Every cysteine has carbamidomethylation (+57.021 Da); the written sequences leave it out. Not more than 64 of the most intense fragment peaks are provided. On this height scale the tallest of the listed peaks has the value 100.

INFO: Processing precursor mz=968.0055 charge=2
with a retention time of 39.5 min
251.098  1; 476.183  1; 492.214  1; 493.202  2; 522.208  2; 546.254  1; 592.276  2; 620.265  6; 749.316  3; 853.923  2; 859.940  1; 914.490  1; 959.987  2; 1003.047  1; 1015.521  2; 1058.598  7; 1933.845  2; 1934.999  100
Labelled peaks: 592.28 is a6+, 620.27 is b6+, 749.32 is b7+, 1058.60 is y10+, 1935.00 is p+
Suggested sequence: GANDYVEKPFGVGELLAR, possible, 60%

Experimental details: Organism(s): Caulobacter vibrioides NA1000. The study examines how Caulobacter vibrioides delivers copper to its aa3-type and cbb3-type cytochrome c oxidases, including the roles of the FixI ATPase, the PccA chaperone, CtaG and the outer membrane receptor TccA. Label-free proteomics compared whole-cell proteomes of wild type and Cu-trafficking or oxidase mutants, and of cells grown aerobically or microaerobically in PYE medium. Sample conditions: strain: NA1000; material: whole cells. The protease here was trypsin. Analysis was carried out on timsTOF Pro.